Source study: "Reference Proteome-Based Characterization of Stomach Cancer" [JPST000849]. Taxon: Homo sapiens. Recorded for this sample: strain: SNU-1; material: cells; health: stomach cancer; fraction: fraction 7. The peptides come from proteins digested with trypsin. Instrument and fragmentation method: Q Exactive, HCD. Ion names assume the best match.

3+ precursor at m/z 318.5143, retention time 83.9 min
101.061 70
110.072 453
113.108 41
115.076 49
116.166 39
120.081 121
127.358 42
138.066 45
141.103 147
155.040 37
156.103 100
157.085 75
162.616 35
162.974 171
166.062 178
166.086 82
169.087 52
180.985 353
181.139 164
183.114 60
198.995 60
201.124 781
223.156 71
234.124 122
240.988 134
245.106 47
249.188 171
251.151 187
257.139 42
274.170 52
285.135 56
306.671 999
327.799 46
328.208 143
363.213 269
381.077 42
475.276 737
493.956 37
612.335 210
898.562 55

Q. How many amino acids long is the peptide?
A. It has 7 residues.

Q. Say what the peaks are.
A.
110.072  imm(H)
120.081  imm(F)
181.139  y1
201.124  a2
223.156  internal IH-CO
251.151  internal IH
257.139  internal HF-CO
285.135  internal HF
306.671  y4(2+)
328.208  y2
363.213  y5(2+)
475.276  y3
612.335  y4

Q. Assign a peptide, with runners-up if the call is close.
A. DIIHFFR[Label:13C(6)]
Confidence: 0.99

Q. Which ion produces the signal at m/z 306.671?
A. For m/z 306.671, the assignment is y4(2+): the last 4 residues (HFFR), charge 2+.

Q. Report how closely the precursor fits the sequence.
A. Since the calculated m/z is 318.5148, the error works out to -1.6 ppm.

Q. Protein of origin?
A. Double-strand break repair protein MRE11 (MRE11, P49959), residues 394 to 400.

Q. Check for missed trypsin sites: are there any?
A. No missed cleavages.